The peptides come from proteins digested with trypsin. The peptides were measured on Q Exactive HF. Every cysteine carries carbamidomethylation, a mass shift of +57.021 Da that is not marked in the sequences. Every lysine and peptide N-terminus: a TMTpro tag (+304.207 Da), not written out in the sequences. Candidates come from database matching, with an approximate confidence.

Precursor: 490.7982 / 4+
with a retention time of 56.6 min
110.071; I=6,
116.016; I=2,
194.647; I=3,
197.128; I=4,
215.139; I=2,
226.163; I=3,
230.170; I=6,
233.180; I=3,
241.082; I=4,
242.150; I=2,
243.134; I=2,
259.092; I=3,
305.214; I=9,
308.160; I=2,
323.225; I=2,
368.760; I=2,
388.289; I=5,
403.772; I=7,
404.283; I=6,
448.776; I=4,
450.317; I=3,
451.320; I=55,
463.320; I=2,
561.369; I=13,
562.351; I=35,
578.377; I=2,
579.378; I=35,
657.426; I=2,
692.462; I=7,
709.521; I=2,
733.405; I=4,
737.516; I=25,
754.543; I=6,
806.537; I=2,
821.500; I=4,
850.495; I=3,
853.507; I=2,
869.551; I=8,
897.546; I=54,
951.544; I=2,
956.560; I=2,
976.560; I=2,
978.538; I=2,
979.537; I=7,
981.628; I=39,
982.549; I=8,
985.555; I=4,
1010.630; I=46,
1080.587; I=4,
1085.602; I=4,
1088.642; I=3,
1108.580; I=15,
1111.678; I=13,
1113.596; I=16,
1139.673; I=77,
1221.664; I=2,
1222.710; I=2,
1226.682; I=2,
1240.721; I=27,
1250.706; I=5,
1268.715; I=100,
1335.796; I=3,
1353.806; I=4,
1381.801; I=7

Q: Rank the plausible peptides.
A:
1) KCLEELQK, 0.99

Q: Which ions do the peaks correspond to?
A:
ion	m/z
y1	451.320
y1^2+	226.163
y2	579.378
y3	692.462
y4	821.500
b1	737.516
b2	897.546
b3	1010.630
b4	1139.673
b5	1268.715
b6	1381.801
y2-H2O	561.369
y2-NH3	562.351
b5-H2O	1250.706
a1	709.521
a2	869.551
a4	1111.678
a5	1240.721
a6	1353.806
internal LE-CO	215.139
internal EE-H2O	241.082
internal LQ	242.150
internal LE	243.134
internal EE	259.092
whole tag	305.214

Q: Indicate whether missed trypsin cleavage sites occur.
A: 1 in total, after K1.

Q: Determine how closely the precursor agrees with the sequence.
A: The calculated m/z is 490.7984, so the error is -0.4 ppm.

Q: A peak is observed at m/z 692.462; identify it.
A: The signal at m/z 692.462 corresponds to y3, namely the last 3 residues (LQK), charge 1+.

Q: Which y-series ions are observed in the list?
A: y1, y2, y3 and y4.